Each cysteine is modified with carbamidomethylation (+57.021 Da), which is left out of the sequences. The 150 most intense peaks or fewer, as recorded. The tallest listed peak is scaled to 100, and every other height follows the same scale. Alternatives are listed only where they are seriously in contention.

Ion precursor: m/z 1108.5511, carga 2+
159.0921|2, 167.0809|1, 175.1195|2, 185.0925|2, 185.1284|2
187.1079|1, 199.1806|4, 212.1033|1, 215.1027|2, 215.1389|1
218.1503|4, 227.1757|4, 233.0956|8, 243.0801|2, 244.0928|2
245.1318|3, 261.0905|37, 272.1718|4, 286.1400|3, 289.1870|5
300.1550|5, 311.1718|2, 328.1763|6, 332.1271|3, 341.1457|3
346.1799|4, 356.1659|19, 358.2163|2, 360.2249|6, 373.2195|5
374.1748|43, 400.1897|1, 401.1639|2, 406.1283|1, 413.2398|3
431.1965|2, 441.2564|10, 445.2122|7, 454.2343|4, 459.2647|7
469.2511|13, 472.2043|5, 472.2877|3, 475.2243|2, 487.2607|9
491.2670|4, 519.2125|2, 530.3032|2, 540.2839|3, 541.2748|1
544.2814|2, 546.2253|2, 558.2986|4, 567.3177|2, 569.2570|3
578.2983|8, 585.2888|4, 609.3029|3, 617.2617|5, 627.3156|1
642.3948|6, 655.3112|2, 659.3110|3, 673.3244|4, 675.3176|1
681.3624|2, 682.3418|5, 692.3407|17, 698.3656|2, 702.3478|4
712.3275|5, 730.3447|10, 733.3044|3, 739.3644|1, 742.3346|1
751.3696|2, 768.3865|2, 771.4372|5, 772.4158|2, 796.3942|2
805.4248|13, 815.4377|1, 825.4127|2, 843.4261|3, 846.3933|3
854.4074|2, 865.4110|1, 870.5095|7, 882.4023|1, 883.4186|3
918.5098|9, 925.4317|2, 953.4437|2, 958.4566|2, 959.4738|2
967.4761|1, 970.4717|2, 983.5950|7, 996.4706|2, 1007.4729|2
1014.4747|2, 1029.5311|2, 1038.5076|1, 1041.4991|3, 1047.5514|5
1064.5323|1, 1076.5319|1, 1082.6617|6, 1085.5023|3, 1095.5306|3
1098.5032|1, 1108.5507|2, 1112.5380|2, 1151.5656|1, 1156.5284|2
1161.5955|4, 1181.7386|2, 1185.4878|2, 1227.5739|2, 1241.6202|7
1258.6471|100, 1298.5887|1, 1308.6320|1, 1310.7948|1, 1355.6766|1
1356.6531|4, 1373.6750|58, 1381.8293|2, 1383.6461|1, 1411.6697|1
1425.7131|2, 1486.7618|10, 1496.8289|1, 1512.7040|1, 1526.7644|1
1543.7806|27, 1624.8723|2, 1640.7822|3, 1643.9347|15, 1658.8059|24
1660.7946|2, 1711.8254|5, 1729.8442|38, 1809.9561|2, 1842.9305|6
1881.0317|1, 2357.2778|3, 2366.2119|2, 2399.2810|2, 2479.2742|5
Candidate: EMLIADGIDPNELLNSMAAAK (near certain)
Modifications: none; Chemical formula: C94H158N24O33S2; Precursor error: +0.5 ppm; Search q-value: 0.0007; Observed mass: 2215.088 Da; Order taken from the database: E1-M2, A20-K21
Fragment assignments: 1258.6471 y12, 1373.6750 y13, 374.1748 b3, 1729.8442 y17, 261.0905 b2, 1543.7806 y15, 1658.8059 y16, 356.1659 b3-H2O, 692.3407 y7, 469.2511 b4-H2O, 805.4248 y8, 730.3447 b7, 1486.7618 y14, 918.5098 y9, 487.2607 b4, 578.2983 y6, 233.0956 a2, 459.2647 a4, 1241.6202 y12-NH3, 360.2249 y4, 1842.9305 y18, 1047.5514 y10, 289.1870 y3, 300.1550 internal-IAD, 1711.8254 y17-H2O, 712.3275 b7-H2O, 1356.6531 y13-NH3, 199.1806 internal-LI-CO, 346.1799 a3, 218.1503 y2, 1161.5955 y11, 227.1757 internal-LI, 491.2670 y5, 558.2986 b5, 673.3244 b6, 702.3478 a7, 413.2398 internal-LIAD, 540.2839 b5-H2O, 245.1318 internal-ML, 286.1400 internal-DGI, 843.4261 b8, 341.1457 internal-PNE, 655.3112 b6-H2O, 567.3177 internal-PNELL, 243.0801 b2-H2O, 1108.5507 p 2+, 825.4127 b8-H2O, 358.2163 internal-MLI, 244.0928 internal-NE, 681.3624 internal-PNELLN, 958.4566 b9, 530.3032 a5, 185.1284 internal-IA, 815.4377 a8, 675.3176 y7-NH3, 1298.5887 b12, 212.1033 internal-PN, 1411.6697 b13, 1355.6766 y13-H2O, 1526.7644 y15-NH3

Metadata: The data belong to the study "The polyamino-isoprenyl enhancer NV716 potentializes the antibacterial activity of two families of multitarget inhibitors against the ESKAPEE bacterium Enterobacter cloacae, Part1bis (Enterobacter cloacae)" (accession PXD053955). Taxon: Enterobacter cloacae. Cleavage enzyme: trypsin. Tandem mass spectra were obtained on Q Exactive Plus. Note that fragments of known charge are reported as if singly charged.